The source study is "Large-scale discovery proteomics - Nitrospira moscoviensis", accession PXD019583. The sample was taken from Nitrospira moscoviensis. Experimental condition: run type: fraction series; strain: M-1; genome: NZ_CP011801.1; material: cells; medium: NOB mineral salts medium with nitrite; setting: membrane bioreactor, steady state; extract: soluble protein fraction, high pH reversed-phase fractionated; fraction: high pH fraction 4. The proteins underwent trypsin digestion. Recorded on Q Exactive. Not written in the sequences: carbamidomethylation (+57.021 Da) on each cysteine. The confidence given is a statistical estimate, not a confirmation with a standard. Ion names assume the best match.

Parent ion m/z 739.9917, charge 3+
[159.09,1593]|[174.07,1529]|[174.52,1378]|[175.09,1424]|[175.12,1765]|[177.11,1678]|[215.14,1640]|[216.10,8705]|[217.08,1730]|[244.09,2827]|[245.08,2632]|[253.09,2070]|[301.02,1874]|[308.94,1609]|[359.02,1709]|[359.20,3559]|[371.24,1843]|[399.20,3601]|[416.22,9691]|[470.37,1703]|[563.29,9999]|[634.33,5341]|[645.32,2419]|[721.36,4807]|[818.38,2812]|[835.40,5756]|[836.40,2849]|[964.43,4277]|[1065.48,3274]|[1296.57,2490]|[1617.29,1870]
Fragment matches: {"175.12": "y1 +R", "359.20": "y3 +PS", "416.22": "y4 +G", "563.29": "y5 +F", "634.33": "y6 +A", "721.36": "y7 +S", "835.40": "y8 +N", "964.43": "y9 +E", "1065.48": "y10 +T", "1296.57": "y13 +GSS", "216.10": "b2 +TN", "399.20": "y4-NH3", "818.38": "y8-NH3", "217.08": "int. DE-CO", "244.09": "int. EN", "245.08": "int. DE"}
Peptide call: TNLDEFAMGSSTENSAFGPSR (0.99)
Modifications: none
Theoretical neutral mass: 2216.9644 Da
Explained intensity: 73%
Bonds covered: 11 of 20
Protein: Glutamyl-tRNA(Gln) amidotransferase subunit A (gatA, A0A0K2GG32)